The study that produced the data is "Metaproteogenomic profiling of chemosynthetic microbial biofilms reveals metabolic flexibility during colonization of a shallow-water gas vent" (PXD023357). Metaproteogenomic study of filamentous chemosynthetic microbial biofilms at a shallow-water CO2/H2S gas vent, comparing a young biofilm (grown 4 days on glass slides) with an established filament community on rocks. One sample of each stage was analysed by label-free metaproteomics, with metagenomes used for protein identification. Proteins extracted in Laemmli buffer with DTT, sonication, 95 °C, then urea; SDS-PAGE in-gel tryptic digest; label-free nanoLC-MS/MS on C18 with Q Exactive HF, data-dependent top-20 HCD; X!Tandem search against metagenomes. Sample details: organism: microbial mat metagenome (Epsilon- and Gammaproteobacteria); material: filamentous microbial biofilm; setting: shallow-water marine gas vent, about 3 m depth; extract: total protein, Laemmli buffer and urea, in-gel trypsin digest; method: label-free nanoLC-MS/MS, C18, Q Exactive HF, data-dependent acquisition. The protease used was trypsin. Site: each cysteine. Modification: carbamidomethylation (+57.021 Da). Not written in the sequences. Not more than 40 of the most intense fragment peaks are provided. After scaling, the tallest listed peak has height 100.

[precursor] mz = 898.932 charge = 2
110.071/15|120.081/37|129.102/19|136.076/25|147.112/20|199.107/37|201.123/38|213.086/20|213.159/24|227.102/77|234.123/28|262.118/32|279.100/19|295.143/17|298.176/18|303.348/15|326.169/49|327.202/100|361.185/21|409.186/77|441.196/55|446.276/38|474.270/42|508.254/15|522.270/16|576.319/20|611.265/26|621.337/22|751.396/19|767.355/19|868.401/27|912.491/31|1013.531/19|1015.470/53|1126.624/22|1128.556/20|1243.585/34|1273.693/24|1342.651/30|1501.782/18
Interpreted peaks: {"147.112": "y1", "611.265": "y5", "767.355": "y7", "868.401": "y8", "1015.470": "y9", "1128.556": "y10", "1243.585": "y11", "1342.651": "y12", "326.169": "b3", "129.102": "y1-H2O", "201.123": "a2", "298.176": "a3", "441.196": "PEVD internal", "120.081": "imm(F)", "136.076": "imm(Y)"}
First choice: DLPEVDIFTGVGDYEK
Estimated probability: 98%
Other possibilities: n/a
PTMs: none
Calculated monoisotopic mass: 1795.8516 Da
Share of listed intensity explained: 38%
Backbone bonds with an ion: 9 of 15
Precursor neutral mass: 1795.849 Da
Stretches of unproven order: D1-P3, G10-V11, G12-E15